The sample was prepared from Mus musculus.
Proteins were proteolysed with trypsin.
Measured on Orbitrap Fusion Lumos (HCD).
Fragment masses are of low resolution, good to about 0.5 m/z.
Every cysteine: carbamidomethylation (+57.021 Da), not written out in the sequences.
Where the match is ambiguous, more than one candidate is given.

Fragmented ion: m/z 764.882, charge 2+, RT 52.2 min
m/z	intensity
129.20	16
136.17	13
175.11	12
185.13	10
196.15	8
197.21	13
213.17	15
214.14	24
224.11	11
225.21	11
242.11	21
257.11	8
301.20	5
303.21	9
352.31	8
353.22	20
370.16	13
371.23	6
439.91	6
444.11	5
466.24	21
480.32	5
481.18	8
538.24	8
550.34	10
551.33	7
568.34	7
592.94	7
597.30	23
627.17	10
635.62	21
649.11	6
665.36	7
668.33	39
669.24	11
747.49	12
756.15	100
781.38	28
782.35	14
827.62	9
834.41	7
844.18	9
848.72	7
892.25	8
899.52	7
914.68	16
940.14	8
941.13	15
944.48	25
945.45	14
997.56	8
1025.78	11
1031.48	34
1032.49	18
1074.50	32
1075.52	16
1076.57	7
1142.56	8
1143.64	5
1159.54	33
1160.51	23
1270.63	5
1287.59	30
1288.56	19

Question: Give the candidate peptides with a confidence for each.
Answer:
  QLQQSYLAMYQR | firm

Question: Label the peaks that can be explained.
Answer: 136.17 (immonium Y), 175.11 (y1), 214.14 (a2), 224.11 (b2-H2O), 242.11 (b2), 303.21 (y2), 352.31 (b3-H2O), 353.22 (b3-NH3), 370.16 (b3), 466.24 (y3), 480.32 (b4-H2O), 481.18 (b4-NH3), 568.34 (b5-NH3), 597.30 (y4), 668.33 (y5), 669.24 (y5 iso1), 756.15 (prec-H2O 2+), 781.38 (y6), 782.35 (y6 iso1), 944.48 (y7), 945.45 (y7 iso1), 1031.48 (y8), 1032.49 (y8 iso1), 1142.56 (y9-NH3), 1143.64 (y9-NH3 iso1), 1159.54 (y9), 1160.51 (y9 iso1), 1270.63 (y10-NH3), 1287.59 (y10), 1288.56 (y10 iso1)

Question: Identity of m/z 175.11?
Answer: That's y1 at m/z 175.11, in other words the last residue (R), charge 1+.

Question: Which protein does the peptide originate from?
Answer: Leucine zipper putative tumor suppressor 1 (Lzts1, P60853), residues 548 to 559.

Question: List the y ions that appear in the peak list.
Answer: y1, y2, y3, y4, y5, y6, y7, y8, y9 and y10.